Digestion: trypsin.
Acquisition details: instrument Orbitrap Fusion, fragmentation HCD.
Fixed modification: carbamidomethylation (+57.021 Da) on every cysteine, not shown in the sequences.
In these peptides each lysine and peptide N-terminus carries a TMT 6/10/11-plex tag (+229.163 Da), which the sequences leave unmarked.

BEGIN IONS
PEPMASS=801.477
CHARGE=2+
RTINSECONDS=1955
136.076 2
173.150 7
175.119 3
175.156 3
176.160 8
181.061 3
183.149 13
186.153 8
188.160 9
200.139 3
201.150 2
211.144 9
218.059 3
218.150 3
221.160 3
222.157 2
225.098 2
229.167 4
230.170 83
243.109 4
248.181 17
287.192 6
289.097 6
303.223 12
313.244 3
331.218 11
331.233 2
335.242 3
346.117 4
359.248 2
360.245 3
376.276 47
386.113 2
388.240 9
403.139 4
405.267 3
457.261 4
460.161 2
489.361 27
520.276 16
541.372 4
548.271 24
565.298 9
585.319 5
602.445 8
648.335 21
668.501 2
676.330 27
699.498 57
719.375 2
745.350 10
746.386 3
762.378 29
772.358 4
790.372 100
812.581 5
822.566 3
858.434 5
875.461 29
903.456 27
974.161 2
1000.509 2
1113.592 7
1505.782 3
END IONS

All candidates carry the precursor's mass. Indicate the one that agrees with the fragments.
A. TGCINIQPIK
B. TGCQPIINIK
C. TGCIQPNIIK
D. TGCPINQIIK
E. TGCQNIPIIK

Option: E; peptide: TGCQNIPIIK.

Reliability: confident
Annotated peaks:
183.149	int(IP-CO)
211.144	int(IP)
218.059	int(GC)
230.170	cleaved tag
243.109	int(QN)
289.097	int(CQ)
303.223	a1
331.218	b1
346.117	int(GCQ)
359.248	y1-NH3
360.245	a2
376.276	y1
388.240	b2
403.139	int(CQN)
460.161	int(GCQN)
489.361	y2
520.276	a3
548.271	b3
602.445	y3
648.335	a4
676.330	b4
699.498	y4
762.378	a5
772.358	b5-H2O
790.372	b5
812.581	y5
875.461	a6
903.456	b6
1000.509	b7
1113.592	b8